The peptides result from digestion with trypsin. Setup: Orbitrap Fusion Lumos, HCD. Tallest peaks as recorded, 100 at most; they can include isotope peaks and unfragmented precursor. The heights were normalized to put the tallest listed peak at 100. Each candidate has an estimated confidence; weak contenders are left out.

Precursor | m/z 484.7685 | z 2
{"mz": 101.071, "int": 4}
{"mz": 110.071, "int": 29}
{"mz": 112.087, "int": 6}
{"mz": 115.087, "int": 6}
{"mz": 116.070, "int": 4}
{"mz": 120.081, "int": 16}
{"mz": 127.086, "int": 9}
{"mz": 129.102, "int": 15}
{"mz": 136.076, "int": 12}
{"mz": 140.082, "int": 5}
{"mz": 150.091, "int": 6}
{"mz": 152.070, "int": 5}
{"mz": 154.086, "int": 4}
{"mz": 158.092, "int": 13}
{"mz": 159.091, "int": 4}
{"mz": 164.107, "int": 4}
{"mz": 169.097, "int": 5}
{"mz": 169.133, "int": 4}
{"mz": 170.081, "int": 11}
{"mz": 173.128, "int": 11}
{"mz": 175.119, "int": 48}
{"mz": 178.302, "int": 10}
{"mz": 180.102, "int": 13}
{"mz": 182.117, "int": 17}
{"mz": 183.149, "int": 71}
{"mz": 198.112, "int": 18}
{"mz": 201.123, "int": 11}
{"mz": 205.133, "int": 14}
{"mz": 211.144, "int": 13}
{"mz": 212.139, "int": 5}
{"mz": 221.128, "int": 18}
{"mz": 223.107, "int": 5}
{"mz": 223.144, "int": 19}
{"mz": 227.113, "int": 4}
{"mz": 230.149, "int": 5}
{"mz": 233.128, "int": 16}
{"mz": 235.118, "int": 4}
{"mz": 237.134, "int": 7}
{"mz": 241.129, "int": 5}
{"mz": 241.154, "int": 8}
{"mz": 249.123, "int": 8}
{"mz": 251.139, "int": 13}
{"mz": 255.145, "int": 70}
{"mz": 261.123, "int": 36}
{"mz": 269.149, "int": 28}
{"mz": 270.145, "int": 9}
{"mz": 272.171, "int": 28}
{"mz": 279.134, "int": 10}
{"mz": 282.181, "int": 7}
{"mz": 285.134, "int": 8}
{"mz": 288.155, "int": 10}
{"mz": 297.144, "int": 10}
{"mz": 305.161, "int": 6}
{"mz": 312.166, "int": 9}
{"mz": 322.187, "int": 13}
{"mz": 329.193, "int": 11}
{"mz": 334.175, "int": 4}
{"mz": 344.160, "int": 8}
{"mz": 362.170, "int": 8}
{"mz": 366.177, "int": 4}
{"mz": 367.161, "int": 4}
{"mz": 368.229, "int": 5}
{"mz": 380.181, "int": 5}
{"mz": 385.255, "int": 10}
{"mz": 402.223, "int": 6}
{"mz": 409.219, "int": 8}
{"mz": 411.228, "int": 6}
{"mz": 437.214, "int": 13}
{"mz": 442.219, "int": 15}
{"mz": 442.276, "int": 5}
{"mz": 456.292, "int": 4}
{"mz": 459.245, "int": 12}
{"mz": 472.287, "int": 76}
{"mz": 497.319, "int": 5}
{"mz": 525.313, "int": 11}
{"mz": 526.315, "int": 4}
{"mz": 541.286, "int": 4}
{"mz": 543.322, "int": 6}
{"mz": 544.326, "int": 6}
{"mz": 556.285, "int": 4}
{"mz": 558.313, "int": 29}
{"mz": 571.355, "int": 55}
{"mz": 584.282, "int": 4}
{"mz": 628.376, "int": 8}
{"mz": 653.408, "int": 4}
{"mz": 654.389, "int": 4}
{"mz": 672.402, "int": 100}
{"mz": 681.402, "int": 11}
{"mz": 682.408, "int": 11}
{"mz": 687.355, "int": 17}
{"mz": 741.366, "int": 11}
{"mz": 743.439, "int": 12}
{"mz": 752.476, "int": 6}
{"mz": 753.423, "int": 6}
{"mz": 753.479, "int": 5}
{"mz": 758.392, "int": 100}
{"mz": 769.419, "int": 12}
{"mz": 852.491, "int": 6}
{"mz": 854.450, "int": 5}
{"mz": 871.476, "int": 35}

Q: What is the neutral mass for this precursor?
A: 967.522 Da [(m/z − 1.00728) × 2].

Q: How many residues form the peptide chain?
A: A total of 8 residues.

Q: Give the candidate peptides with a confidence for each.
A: PIAEVHFR
Estimated confidence: high

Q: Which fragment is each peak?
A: 175.12 (y1), 322.19 (y2), 459.25 (y3), 558.31 (y4), 687.36 (y5), 758.39 (y6), 871.48 (y7), 211.14 (b2), 282.18 (b3), 411.23 (b4), 158.09 (y1-NH3), 305.16 (y2-NH3), 442.22 (y3-NH3), 541.29 (y4-NH3), 741.37 (y6-NH3), 854.45 (y7-NH3), 183.15 (a2), 366.18 (int EVH), 437.21 (int AEVH), 110.07 (imm. H), 112.09 (imm. R-NH3), 120.08 (imm. F)

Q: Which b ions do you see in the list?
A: b2, b3 and b4.

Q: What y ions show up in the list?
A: y1, y2, y3, y4, y5, y6 and y7.

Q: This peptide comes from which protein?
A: Large ribosomal subunit protein uL2 (O3P69_019233, A0AAW0SVU7), residues 57 to 64.